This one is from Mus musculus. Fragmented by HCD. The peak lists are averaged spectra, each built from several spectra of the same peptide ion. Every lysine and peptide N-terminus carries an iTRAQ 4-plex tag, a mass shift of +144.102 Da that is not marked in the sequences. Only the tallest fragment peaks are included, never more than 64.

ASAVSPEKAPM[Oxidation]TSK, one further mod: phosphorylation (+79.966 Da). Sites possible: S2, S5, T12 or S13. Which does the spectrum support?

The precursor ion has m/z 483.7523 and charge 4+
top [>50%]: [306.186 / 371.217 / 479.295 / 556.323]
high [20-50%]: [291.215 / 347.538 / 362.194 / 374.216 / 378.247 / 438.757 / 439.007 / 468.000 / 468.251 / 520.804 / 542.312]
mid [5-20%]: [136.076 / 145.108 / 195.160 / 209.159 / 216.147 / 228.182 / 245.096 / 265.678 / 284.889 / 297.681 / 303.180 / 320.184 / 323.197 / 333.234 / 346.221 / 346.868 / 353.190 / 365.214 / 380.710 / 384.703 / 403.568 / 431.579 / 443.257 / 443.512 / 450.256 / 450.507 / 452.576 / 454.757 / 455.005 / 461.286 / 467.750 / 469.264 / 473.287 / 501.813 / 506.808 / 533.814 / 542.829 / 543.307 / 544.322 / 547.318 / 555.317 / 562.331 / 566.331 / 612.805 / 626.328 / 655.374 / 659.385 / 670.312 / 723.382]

The modification is on S5: ASAVS[Phospho]PEKAPM[Oxidation]TSK. S5, not S2, is consistent with b2 at 303.180, b3 at 374.216 and b4 at 473.287. A fit to y5++ at 362.194, y9+++ at 431.579 and y3 at 479.295 is obtained with S5 and not with T12. The ions y5++ at 362.194, y2 at 378.247 and y3 at 479.295 fit S5 and not S13.

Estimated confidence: very strong
Identified fragments:
291.215	y1
378.247	y2
479.295	y3
626.328	y4
723.382	y5
362.194	y5++
533.814	y7++
431.579	y9+++
216.147	b1
303.180	b2
374.216	b3
473.287	b4
461.286	y3-H2O
562.331	y4-CH4SO
659.385	y5-CH4SO
353.190	y5-H2O++
501.813	y7-CH4SO++
542.312	b5-H3PO4
520.804	b8-H3PO4++
556.323	b9-H3PO4++
346.221	a3
467.750	parent-CH4SO++++
145.108	whole tag
543.307	b5-H3PO4 M+1